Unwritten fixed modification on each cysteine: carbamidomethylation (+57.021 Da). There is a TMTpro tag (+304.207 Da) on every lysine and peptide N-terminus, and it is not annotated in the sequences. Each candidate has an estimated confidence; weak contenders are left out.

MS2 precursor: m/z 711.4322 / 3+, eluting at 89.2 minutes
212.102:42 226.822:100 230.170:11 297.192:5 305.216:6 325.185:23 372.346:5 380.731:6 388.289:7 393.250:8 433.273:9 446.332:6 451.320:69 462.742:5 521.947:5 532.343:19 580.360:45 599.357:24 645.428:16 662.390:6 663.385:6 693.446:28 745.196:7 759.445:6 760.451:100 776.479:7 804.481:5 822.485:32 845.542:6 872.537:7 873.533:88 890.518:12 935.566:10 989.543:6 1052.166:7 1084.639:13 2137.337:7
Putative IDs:
1. QVIDIPNLIELQ[Deamidated]K (prob. 0.99)
Chemical formula: C85[13C]14H168N18[15N]4O28
Mass error: -0.1 ppm
Share of listed intensity explained: 67%
Bond coverage: 11 of 12
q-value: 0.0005
Source protein: DNA-directed RNA polymerase subunit beta (rpoB, Q6MJ09)
Protein positions: 32-44
Protein's organism: Bdellovibrio bacteriovorus
Neutral mass: 2131.275 Da
Residues the ladder does not order: P6-N7
Fragment annotation: 451.320 = y1 | 580.360 = y2 | 693.446 = y3 | 822.485 = y4 | 935.566 = y5 | 433.273 = b1 | 532.343 = b2 | 645.428 = b3 | 760.451 = b4 | 873.533 = b5 | 1084.639 = b7 | 804.481 = y4-H2O | 845.542 = a5 | 212.102 = int(PN) | 325.185 = int(IPN) | 305.216 = cleaved tag

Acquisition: Protein digestion was performed with trypsin. The measurements were made on Orbitrap Fusion Lumos.